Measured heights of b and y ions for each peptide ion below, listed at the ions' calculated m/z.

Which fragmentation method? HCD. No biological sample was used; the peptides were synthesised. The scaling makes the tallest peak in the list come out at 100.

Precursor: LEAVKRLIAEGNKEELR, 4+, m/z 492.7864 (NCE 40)
175.119 96 y1
243.134 46 b2
288.203 55 y2
314.171 10 b3
337.695 17 y5²⁺
349.221 3 b6²⁺
375.233 1 b10³⁺
394.717 4 y6²⁺
405.763 2 b7²⁺
417.246 71 y3
423.227 15 y7²⁺
432.254 8 b12³⁺
487.749 3 y8²⁺
519.302 6 y13³⁺
523.267 6 y9²⁺
546.288 100 y4
552.325 5 y14³⁺
576.004 17 y15³⁺
579.809 2 y10²⁺
590.856 2 b11²⁺
619.018 8 y16³⁺
636.351 1 y11²⁺
647.878 1 b12²⁺
674.383 23 y5
697.436 3 b6
714.402 4 y12²⁺
778.449 16 y13²⁺
788.426 8 y6
810.520 5 b7
827.984 9 y14²⁺
845.448 21 y7
863.502 4 y15²⁺
974.490 7 y8
1045.527 9 y9
1158.611 1 y10
1180.705 2 b11
1271.695 2 y11

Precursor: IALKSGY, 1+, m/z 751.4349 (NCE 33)
182.081 4 y1
185.128 85 b2
298.213 27 b3
326.135 5 y3
426.307 23 b4
454.230 100 y4
513.340 50 b5
567.314 41 y5
570.361 17 b6
638.351 11 y6

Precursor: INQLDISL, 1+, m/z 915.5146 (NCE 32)
219.134 5 y2
228.134 26 b2
356.193 100 b3
469.277 15 b4
584.304 41 b5
697.388 8 b6
784.420 3 b7

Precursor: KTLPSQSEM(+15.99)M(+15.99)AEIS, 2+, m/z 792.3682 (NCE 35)
106.050 11 y1
219.134 53 y2
230.150 17 b2
343.234 100 b3
348.177 2 y3
436.230 7 b8²⁺
440.287 5 b4
509.747 71 b9²⁺
527.319 9 b5
566.249 2 y5
583.265 46 b10²⁺
618.784 20 b11²⁺
655.377 32 b6
683.305 6 b12²⁺
742.409 12 b7
871.452 34 b8
1018.487 36 b9
1165.523 8 b10
1236.560 9 b11
1365.603 12 b12

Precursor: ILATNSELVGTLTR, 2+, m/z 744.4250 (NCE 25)
175.119 13 y1
227.175 71 b2
276.167 12 y2
298.213 30 b3
389.251 14 y3
399.260 14 b4
490.298 11 y4
513.303 6 b5
545.299 4 y10²⁺
547.320 100 y5
595.822 7 y11²⁺
600.335 92 b6
631.341 19 y12²⁺
646.388 47 y6
687.883 13 y13²⁺
729.378 8 b7
759.472 43 y7
842.462 7 b8
888.515 25 y8
941.530 11 b9
975.547 41 y9
998.552 1 b10
1089.590 40 y10
1190.638 42 y11
1261.675 66 y12
1374.759 2 y13

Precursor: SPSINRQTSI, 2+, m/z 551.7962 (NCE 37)
132.102 10 y1
185.092 45 b2
219.134 16 y2
272.124 14 b3
328.180 2 b6²⁺
392.209 3 b7²⁺
442.733 2 b8²⁺
508.280 10 y9²⁺
604.341 7 y5
655.352 7 b6
718.384 52 y6
783.411 5 b7
831.468 33 y7
884.458 7 b8
918.500 100 y8
971.490 3 b9
1015.553 6 y9

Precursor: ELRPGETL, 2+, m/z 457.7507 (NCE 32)
132.102 89 y1
233.150 66 y2
399.235 39 b3
516.266 17 y5
553.309 37 b5
672.367 21 y6
682.352 100 b6
783.400 45 b7

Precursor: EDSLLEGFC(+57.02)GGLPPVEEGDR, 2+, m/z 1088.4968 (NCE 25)
175.119 2 y1
332.109 3 b3
347.167 5 y3
445.193 4 b4
476.210 6 y4
558.277 4 b5
605.253 7 y5
687.320 4 b6
744.341 2 b7
801.374 6 y7
866.404 2 y16²⁺
891.409 4 b8
898.427 100 y8
1011.511 4 y9
1051.440 2 b9
1068.532 5 y10
1125.553 13 y11
1165.483 5 b11
1278.567 11 b12
1285.584 15 y12
1432.653 4 y13
1489.674 17 y14
1618.717 9 y15
1731.801 2 y16

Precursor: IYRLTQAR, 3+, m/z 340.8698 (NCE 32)
175.119 42 y1
246.156 6 y2
372.727 15 y6²⁺
374.215 8 y3
433.256 4 b3
454.259 100 y7²⁺
475.262 15 y4
588.346 31 y5

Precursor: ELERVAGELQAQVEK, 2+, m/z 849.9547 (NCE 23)
147.113 67 y1
276.155 100 y2
375.224 78 y3
503.282 22 y4
574.320 44 y5
598.817 22 b11²⁺
662.846 33 b12²⁺
664.370 56 y12²⁺
698.383 33 b6
702.378 22 y6
712.381 78 b13²⁺
776.902 33 b14²⁺
785.433 67 y14²⁺
815.462 33 y7
884.447 67 b8
997.531 22 b9
1125.590 33 b10
1196.627 67 b11
1324.686 56 b12
1423.754 67 b13

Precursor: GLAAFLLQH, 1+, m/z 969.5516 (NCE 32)
156.077 80 y1
171.113 6 b2
242.150 47 b3
284.135 36 y2
313.187 49 b4
397.219 66 y3
460.255 89 b5
510.303 37 y4
573.340 100 b6
657.372 22 y5
686.424 32 b7
728.409 10 y6
799.446 7 y7
814.482 11 b8